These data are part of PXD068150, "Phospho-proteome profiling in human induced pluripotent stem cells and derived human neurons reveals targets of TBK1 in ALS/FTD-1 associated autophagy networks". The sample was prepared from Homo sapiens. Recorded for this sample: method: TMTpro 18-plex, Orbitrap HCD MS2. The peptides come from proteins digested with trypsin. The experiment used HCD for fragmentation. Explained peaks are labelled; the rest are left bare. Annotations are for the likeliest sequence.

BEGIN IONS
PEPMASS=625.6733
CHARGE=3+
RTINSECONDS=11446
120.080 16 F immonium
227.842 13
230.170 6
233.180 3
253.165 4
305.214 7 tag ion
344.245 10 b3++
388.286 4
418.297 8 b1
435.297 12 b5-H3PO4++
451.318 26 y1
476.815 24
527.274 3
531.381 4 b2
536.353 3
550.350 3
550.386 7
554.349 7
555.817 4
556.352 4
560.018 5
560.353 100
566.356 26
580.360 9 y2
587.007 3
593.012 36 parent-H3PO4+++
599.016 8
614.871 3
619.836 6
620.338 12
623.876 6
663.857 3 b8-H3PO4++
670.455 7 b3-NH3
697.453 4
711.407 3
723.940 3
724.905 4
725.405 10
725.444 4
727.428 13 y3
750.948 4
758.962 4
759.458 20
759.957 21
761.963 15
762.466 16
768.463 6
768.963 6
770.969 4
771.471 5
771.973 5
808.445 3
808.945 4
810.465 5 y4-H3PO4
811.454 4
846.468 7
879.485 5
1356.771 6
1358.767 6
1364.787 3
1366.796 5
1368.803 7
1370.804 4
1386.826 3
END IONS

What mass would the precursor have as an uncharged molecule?
With 1.00728 as the proton mass, (m/z − 1.00728) × 3 = 1873.998 Da.

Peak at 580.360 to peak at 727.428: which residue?
That is a gap of 147.068, so it matches phenylalanine (F) (residue mass 147.068).

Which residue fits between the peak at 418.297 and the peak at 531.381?
The observed gap, 113.084, agrees with the residue mass of leucine or isoleucine (L/I), 113.084.

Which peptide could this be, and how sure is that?
1) (+304.21)-ILRLS(+79.97)T(+79.97)FEK(+304.21) [almost certain]

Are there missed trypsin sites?
Missed cleavage count: 1; located after R3.

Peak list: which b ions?
b1, b2 and b3.